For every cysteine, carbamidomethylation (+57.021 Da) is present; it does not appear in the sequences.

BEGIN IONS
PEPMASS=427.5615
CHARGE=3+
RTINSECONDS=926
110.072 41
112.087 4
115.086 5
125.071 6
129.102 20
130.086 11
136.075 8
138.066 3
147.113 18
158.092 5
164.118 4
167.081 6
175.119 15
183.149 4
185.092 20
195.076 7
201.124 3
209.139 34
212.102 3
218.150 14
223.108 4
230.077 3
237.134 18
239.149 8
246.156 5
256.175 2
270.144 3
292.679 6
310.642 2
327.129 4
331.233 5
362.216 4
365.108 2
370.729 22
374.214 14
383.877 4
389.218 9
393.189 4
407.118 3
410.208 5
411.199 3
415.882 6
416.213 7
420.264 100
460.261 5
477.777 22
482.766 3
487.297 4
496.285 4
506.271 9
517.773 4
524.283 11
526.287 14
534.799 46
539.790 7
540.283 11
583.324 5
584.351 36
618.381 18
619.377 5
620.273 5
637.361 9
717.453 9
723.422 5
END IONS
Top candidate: DPNDVRPIQAR
Chance of being right: 99%
Other possibilities: none
Modified residues: none
Chemical formula: C53H89N19O18
Calculated monoisotopic mass: 1279.6633 Da
Precursor mass error: -0.5 ppm
Cleavages seen: 10 of 10
Observed mass: 1279.663 Da
Annotation: R-NH3 immonium at 112.087, y1-NH3 at 158.092, y1 at 175.119, a2 at 185.092, b2-H2O at 195.076, int(PN) at 212.102, int(ND) at 230.077, y2 at 246.156, int(VR) at 256.175, y5++ at 292.679, b3 at 327.129, y6-NH3++ at 362.216, y6++ at 370.729, y3 at 374.214, y10+++ at 389.218, y7++ at 420.264, y8++ at 477.777, y4 at 487.297, y9-NH3++ at 526.287, y9++ at 534.799, y10++ at 583.324, y5 at 584.351, y6-NH3 at 723.422

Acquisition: The sample comes from Homo sapiens. Sample details: strain: A549; material: cell lysate. Peptides were produced with trypsin as the protease. Note that the data were acquired on Q Exactive HF with HCD fragmentation.